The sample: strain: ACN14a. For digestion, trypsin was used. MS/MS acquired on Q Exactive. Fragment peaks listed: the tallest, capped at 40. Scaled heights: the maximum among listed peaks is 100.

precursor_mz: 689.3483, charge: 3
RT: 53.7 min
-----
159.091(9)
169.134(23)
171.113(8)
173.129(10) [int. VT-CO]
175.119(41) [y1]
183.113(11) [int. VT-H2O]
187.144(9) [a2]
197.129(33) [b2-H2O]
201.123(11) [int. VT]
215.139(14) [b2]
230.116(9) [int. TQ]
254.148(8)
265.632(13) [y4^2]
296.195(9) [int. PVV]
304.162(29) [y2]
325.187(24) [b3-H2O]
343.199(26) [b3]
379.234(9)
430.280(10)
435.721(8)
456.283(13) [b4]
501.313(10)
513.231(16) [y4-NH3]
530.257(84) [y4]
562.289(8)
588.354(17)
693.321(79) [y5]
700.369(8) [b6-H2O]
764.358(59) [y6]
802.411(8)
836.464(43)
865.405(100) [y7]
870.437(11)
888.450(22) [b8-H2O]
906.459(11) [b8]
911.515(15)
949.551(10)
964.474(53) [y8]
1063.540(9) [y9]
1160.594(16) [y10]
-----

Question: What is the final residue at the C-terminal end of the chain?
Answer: It is arginine (R).

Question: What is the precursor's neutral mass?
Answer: 2065.023 Da, from (m/z − 1.00728) × 3.

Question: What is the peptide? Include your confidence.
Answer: LTQIFDTSPVVTAYPEER (90%)

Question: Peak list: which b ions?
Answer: b2, b3, b4 and b8.

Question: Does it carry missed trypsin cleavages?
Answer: It has none.